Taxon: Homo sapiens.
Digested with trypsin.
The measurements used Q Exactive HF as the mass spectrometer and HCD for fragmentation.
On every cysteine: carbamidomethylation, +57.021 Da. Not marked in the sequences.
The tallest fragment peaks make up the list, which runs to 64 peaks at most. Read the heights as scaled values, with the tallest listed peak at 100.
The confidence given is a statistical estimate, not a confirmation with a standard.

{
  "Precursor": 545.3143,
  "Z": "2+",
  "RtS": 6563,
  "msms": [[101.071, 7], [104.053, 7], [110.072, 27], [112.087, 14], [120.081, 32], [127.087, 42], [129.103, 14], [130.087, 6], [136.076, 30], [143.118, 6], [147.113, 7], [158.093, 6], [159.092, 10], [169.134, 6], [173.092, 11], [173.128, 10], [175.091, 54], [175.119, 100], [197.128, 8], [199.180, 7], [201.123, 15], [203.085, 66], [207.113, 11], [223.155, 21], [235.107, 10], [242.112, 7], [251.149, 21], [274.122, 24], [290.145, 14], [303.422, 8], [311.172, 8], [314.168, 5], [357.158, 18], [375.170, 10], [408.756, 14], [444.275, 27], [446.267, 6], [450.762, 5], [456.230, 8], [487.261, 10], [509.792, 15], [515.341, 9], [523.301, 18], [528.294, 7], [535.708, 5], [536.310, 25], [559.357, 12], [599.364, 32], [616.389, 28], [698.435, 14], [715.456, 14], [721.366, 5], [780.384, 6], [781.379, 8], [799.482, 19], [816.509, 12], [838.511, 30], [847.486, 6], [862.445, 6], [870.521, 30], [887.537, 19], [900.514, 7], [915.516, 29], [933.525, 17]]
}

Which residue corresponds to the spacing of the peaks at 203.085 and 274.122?
Observed difference: 71.037. Matching residue: alanine (A). Residue mass: 71.037.

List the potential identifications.
AMATVTALRR
Chance of being right: 99%

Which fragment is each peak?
{"175.119": "y1 +R", "515.341": "y4 +ALR", "616.389": "y5 +T", "715.456": "y6 +V", "816.509": "y7 +T", "408.756": "y7²⁺", "887.537": "y8 +A", "444.275": "y8²⁺", "509.792": "y9²⁺ +M", "203.085": "b2 +AM", "274.122": "b3 +A", "375.170": "b4 +T", "915.516": "b9", "158.093": "y1-NH3", "599.364": "y5-NH3", "698.435": "y6-NH3", "799.482": "y7-NH3", "870.521": "y8-NH3", "357.158": "b4-H2O", "456.230": "b5-H2O", "175.091": "a2", "536.310": "parent-H2O²⁺", "173.092": "int(AT)", "173.128": "int(TV-CO)", "201.123": "int(TV)", "104.053": "immonium M", "112.087": "immonium R-NH3"}

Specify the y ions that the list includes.
y1, y4, y5, y6, y7, y8 and y9.

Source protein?
Fructose-bisphosphate aldolase C (ALDOC, P09972), residues 250 to 259; it is shared, with other genes numbering 1.

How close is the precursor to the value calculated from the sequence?
Using the theoretical m/z of 545.3135, one obtains an error of +1.5 ppm.